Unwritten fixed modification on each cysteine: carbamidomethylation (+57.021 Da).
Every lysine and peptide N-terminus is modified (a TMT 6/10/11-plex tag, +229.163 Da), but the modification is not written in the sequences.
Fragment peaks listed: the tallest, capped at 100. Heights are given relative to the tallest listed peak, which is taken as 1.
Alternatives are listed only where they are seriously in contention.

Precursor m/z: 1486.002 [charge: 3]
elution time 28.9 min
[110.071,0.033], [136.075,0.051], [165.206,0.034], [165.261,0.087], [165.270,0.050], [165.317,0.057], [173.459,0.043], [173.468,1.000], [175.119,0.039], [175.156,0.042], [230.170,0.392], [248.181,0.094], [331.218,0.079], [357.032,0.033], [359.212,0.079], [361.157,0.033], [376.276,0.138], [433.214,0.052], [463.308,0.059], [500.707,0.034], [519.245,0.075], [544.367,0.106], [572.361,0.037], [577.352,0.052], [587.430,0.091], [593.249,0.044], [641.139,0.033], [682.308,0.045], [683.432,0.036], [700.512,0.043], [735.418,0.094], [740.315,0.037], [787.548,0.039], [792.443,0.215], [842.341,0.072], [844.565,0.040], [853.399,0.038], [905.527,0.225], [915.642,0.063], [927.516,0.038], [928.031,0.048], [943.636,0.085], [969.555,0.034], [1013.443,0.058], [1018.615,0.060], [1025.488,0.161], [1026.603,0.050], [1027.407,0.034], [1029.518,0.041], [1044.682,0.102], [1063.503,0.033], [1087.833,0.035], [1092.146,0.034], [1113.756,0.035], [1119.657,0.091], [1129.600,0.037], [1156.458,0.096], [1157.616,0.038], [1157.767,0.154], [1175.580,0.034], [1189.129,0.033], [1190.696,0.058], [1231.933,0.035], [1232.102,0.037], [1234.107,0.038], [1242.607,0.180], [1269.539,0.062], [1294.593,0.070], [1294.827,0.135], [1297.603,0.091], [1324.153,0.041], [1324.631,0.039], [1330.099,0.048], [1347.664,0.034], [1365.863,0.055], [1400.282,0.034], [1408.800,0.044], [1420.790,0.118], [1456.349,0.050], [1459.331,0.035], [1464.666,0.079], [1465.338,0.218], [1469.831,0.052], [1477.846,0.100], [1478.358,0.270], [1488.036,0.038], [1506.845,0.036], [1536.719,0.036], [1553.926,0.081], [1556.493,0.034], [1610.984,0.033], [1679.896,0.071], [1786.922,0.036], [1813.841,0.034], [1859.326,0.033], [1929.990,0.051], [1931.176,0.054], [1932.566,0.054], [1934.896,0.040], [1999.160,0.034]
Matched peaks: {"175.119": "y1 +R", "433.214": "y5", "593.249": "y6 +C", "740.315": "y7 +F", "853.399": "y8 +L", "1025.488": "y10 +AT", "1294.593": "y13 +PGD", "359.212": "b1 +E", "519.245": "b2 +C", "682.308": "b3 +Y", "842.341": "b4 +C", "1027.407": "b6 +AN", "1156.458": "b7 +E", "1269.539": "b8 +I", "331.218": "a1", "1464.666": "precursor-CH4SO+++", "136.075": "imm. Y", "230.170": "whole tag"}
Peptide candidates:
* ECYCANEISSGQAVPEKECAM[Oxidation]LCPGDATLFCGGGSR - 90%
Molecular formula: C177[13C]8H293N49[15N]2O64S6
Backbone bonds with an ion: 14 of 35
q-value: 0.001
From protein: WSC domain-containing protein (CTHT_0040230, G0S8T1)
Residues: 290-325
Neutral mass: 4454.984 Da

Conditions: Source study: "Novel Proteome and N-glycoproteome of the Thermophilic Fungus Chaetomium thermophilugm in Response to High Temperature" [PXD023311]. The sample originates from Thermochaetoides thermophila. Recorded for this sample: strain: CGMCC 3.17990; material: mycelium; medium: CCM medium; time: 3 days growth; temperature: 30, 50 and 55 °C mixed in one TMT set; fraction: 1. Digestion enzyme: trypsin. Measured on Q Exactive Plus (HCD).